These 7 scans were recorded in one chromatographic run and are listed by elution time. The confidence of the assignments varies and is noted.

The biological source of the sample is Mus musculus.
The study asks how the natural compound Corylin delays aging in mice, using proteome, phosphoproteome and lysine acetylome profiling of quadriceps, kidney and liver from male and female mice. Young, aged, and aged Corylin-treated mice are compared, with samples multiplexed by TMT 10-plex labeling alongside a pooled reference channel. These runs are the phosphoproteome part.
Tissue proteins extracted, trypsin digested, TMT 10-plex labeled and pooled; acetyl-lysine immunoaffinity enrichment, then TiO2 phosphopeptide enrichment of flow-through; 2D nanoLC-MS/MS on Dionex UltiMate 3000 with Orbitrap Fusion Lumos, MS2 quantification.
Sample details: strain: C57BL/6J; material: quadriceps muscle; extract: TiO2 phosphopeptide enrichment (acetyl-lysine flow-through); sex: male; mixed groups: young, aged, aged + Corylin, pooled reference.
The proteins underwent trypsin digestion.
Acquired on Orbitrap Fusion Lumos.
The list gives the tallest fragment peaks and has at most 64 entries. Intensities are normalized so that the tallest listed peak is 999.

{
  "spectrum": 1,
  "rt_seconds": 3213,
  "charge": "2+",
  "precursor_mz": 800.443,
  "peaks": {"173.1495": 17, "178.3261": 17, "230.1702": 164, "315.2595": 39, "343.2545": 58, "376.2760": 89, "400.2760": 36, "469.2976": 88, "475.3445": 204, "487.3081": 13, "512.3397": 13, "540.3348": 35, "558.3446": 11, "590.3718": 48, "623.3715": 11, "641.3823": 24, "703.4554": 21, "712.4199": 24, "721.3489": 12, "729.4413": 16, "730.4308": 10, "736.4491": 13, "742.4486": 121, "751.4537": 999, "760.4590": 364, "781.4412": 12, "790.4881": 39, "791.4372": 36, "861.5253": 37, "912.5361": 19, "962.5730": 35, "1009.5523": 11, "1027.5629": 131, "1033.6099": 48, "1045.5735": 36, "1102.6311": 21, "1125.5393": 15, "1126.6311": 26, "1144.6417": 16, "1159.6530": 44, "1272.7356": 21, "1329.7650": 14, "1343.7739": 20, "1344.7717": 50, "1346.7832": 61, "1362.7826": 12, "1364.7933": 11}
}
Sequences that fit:
1. (tmt)-LGSATAS(ph)IN(deam)VK(tmt) | very likely
Marked peaks: 376.2760 = y(1) | 475.3445 = y(2) | 590.3718 = y(3) | 703.4554 = y(4) | 343.2545 = b(1) | 400.2760 = b(2) | 487.3081 = b(3) | 558.3446 = b(4) | 730.4308 = b(6) | 1125.5393 = b(9) | 1102.6311 = y(9)-H3PO4 | 1159.6530 = y(10)-H3PO4 | 469.2976 = b(3)-H2O | 540.3348 = b(4)-H2O | 641.3823 = b(5)-H2O | 712.4199 = b(6)-H2O | 912.5361 = b(8)-H3PO4 | 1027.5629 = b(9)-H3PO4 | 1126.6311 = b(10)-H3PO4 | 315.2595 = a(1) | 751.4537 = p-H3PO4++ | 791.4372 = p-H2O++ | 230.1702 = tag ion

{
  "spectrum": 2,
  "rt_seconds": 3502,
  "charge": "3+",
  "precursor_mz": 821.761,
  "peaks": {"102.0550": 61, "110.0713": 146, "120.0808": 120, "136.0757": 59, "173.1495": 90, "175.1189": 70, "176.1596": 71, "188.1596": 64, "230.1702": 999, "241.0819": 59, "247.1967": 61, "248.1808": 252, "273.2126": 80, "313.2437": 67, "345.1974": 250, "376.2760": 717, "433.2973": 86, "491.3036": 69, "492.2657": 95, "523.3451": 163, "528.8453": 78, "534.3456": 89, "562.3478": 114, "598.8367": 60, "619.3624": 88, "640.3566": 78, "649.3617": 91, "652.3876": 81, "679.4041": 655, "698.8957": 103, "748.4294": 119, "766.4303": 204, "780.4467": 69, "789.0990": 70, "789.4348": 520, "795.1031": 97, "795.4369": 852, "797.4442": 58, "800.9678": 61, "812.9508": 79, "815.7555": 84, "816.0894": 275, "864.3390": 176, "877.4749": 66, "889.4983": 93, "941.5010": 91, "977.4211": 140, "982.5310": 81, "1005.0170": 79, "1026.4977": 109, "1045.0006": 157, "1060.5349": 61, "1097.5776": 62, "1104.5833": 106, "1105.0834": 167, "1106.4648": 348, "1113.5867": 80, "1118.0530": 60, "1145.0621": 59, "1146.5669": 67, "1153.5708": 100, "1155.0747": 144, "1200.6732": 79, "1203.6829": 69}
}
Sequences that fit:
1. (tmt)-DFY(ph)ELEPHK(tmt)FQN(deam)K(tmt) | very likely
Marked peaks: 376.2760 = y(1) | 491.3036 = y(2) | 619.3624 = y(3) | 766.4303 = y(4) | 562.3478 = y(5)++ | 679.4041 = y(7)++ | 345.1974 = b(1) | 492.2657 = b(2) | 864.3390 = b(4) | 977.4211 = b(5) | 1106.4648 = b(6) | 789.0990 = p-H3PO4+++ | 815.7555 = p-H2O+++ | 816.0894 = p-NH3+++ | 982.5310 = int PHK(tmt)FQN(deam) | 102.0550 = immonium E | 110.0713 = immonium H | 120.0808 = immonium F | 136.0757 = immonium Y | 230.1702 = tag ion

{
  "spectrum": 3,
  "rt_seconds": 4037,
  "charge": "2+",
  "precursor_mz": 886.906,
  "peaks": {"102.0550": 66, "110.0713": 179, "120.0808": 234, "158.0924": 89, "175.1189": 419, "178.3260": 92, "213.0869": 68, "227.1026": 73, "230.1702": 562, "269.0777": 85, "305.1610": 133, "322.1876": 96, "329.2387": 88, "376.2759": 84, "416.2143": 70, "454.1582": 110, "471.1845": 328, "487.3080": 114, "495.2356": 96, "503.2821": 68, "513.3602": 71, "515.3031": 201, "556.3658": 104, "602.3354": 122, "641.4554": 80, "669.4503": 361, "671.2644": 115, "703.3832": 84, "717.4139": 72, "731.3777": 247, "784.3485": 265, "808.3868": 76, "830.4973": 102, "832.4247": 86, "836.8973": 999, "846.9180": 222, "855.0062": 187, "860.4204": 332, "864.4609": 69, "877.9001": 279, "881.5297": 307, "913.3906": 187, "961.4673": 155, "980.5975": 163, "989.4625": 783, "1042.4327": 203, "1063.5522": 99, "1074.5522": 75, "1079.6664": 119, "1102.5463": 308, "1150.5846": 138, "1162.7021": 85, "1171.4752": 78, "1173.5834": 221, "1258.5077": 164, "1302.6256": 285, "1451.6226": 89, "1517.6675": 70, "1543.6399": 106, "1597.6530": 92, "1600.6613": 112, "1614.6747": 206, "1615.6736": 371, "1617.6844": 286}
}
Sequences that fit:
1. (tmt)-GK(succ)SEEELAEC(mmts)FR | very likely
Marked peaks: 175.1189 = y(1) | 322.1876 = y(2) | 471.1845 = y(3) | 671.2644 = y(5) | 784.3485 = y(6) | 913.3906 = y(7) | 1042.4327 = y(8) | 1171.4752 = y(9) | 1258.5077 = y(10) | 515.3031 = b(2) | 602.3354 = b(3) | 731.3777 = b(4) | 860.4204 = b(5) | 989.4625 = b(6) | 495.2356 = b(6)++ | 1102.5463 = b(7) | 1173.5834 = b(8) | 1302.6256 = b(9) | 1451.6226 = b(10) | 158.0924 = y(1)-NH3 | 305.1610 = y(2)-NH3 | 454.1582 = y(3)-NH3 | 487.3080 = a(2) | 703.3832 = a(4) | 832.4247 = a(5) | 961.4673 = a(6) | 1074.5522 = a(7) | 877.9001 = p-H2O++ | 102.0550 = immonium E | 120.0808 = immonium F | 230.1702 = tag ion

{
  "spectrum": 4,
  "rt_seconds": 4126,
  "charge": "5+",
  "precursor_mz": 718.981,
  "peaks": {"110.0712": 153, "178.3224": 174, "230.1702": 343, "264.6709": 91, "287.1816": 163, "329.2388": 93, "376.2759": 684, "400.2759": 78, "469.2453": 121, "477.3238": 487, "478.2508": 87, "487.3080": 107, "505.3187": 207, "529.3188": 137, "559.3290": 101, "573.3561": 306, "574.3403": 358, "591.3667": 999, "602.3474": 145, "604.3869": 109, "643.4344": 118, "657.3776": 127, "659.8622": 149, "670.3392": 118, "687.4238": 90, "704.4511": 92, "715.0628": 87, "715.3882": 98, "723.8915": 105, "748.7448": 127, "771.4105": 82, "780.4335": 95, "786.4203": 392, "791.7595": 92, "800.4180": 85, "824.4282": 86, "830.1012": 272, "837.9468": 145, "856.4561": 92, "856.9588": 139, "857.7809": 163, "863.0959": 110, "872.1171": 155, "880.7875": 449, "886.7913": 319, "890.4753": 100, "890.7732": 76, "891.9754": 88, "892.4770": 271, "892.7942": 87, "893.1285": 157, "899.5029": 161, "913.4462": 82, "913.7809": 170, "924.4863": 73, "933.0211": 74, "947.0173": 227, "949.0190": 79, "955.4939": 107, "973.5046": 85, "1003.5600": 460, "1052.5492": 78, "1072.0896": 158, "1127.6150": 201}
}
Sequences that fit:
1. (tmt)-VAEQELLDAS(ph)ERVQLLHTQNTSLINTK(tmt) selected as M+2 | near certain
Marked peaks: 376.2759 = y(1) | 477.3238 = y(2) | 591.3667 = y(3) | 704.4511 = y(4) | 329.2388 = b(1) | 400.2759 = b(2) | 529.3188 = b(3) | 657.3776 = b(4) | 786.4203 = b(5) | 899.5029 = b(6) | 1127.6150 = b(8) | 1052.5492 = b(16)++ | 573.3561 = y(3)-H2O | 574.3403 = y(3)-NH3 | 287.1816 = y(3)-H2O++ | 687.4238 = y(4)-NH3 | 890.4753 = b(14)-H3PO4++ | 947.0173 = b(15)-H3PO4++ | 1003.5600 = b(16)-H3PO4++ | 1072.0896 = b(17)-H3PO4++ | 110.0712 = immonium H | 230.1702 = tag ion

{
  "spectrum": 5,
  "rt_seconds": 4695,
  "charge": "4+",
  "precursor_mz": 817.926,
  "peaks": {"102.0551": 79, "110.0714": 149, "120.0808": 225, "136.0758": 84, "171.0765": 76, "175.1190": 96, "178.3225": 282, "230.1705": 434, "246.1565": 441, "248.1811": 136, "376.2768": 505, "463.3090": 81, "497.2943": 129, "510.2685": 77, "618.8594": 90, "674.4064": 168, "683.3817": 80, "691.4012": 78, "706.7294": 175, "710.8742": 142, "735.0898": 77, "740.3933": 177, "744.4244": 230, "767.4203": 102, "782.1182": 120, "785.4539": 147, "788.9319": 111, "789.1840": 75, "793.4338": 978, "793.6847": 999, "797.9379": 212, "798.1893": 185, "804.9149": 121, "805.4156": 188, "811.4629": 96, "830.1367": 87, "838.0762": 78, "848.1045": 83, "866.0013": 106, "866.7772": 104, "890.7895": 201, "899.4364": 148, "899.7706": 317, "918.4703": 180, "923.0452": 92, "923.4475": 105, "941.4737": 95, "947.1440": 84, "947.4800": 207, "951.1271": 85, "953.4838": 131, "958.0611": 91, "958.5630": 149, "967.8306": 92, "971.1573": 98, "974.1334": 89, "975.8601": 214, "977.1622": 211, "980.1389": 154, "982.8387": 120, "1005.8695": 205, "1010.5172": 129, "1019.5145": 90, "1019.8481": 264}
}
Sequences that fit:
1. (tmt)-DK(tmt)SGFIEEDELGSILK(tmt)GFSS(ph)DAR selected as M+1 | long shot
2. (tmt)-DK(tmt)SGFIEEDELGSILK(tmt)GFS(ph)SDAR selected as M+1 | long shot
3. (tmt)-DK(tmt)SGFIEEDELGS(ph)ILK(tmt)GFSSDAR selected as M+1 | long shot
Too few site-determining ions to place the modification firmly.
Marked peaks under the best match: 175.1190 = y(1) | 246.1565 = y(2) | 497.2943 = b(5)++ | 740.3933 = b(9)++ | 804.9149 = b(10)++ | 102.0551 = immonium E | 120.0808 = immonium F | 230.1705 = tag ion | 805.4156 = b(10)++ isotope

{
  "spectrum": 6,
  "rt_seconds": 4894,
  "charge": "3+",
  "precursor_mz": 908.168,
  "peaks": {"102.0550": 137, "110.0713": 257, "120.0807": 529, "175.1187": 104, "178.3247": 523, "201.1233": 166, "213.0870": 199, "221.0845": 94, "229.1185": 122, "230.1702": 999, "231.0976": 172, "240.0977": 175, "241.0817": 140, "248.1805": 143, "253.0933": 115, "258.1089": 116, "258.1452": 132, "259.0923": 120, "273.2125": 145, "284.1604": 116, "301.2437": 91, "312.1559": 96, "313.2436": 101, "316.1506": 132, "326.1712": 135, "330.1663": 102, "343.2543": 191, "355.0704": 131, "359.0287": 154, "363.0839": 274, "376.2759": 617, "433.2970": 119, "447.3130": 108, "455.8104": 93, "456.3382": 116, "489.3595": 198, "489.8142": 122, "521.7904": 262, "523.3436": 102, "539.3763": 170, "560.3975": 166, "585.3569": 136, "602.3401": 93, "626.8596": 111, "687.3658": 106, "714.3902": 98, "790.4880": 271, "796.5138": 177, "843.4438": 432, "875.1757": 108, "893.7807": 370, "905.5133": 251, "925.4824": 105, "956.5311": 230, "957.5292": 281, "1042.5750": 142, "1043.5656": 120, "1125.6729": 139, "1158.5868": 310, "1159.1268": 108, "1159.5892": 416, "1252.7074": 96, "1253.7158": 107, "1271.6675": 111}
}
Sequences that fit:
1. (tmt)-LLT(ph)SGIVTQ(deam)VFPLHDTEALK(tmt) selected as M+1 | likely
2. (tmt)-LLT(ph)SGIVTQVFPLHDTEALK(tmt) selected as M+2 | long shot
Deamidation and a 13C precursor both add about 1 Da.
Marked peaks under the best match: 376.2759 = y(1) | 489.3595 = y(2) | 560.3975 = y(3) | 790.4880 = y(5) | 905.5133 = y(6) | 1042.5750 = y(7) | 521.7904 = y(7)++ | 1252.7074 = y(9) | 626.8596 = y(9)++ | 343.2543 = b(1) | 456.3382 = b(2) | 539.3763 = b(3)-H3PO4 | 796.5138 = b(6)-H3PO4 | 1125.6729 = b(9)-H3PO4 | 875.1757 = p-H3PO4+++ | 258.1452 = int SGI | 312.1559 = int VTQ(deam)-H2O | 330.1663 = int VTQ(deam) | 102.0550 = immonium E | 110.0713 = immonium H | 120.0807 = immonium F | 230.1702 = tag ion | 1253.7158 = y(9) isotope

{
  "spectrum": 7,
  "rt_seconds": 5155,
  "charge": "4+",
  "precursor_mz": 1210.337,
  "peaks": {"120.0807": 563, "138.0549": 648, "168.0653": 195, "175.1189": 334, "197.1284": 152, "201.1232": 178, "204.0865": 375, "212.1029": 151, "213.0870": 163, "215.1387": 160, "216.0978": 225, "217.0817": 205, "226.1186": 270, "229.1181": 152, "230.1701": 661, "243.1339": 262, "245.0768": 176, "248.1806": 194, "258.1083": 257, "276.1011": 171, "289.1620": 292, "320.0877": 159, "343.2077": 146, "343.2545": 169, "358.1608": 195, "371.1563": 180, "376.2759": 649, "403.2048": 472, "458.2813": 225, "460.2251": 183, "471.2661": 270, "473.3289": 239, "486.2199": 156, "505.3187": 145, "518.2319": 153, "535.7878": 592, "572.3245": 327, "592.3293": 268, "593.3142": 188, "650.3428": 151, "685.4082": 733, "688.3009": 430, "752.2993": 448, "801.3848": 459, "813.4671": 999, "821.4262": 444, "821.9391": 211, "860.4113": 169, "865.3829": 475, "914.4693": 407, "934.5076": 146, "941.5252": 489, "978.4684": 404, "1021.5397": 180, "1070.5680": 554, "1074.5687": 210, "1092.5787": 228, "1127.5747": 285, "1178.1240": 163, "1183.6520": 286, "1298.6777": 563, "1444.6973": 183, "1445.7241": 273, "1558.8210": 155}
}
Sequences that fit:
1. (tmt)-LDNLQQEIDFLTALYQAELSQMQTQISETNVILS(ph)MDNNR selected as M+2 | long shot
2. (tmt)-LDNLQQEIDFLTALYQAELSQMQTQIS(ph)ETNVILSMDNNR selected as M+2 | long shot
3. (tmt)-LDNLQQEIDFLTALY(ph)QAELSQMQTQISETNVILSMDNNR selected as M+2 | long shot
4. (tmt)-LDNLQQEIDFLTALYQAELSQMQTQISET(ph)NVILSMDNNR selected as M+2 | long shot
Too few site-determining ions to place the modification firmly.
Marked peaks under the best match: 175.1189 = y(1) | 289.1620 = y(2) | 403.2048 = y(3) | 518.2319 = y(4) | 343.2545 = b(1) | 458.2813 = b(2) | 572.3245 = b(3) | 685.4082 = b(4) | 813.4671 = b(5) | 941.5252 = b(6) | 1070.5680 = b(7) | 1183.6520 = b(8) | 1298.6777 = b(9) | 1558.8210 = b(11) | 358.1608 = int EID | 460.2251 = int LSQM | 486.2199 = int QEID | 120.0807 = immonium F | 230.1701 = tag ion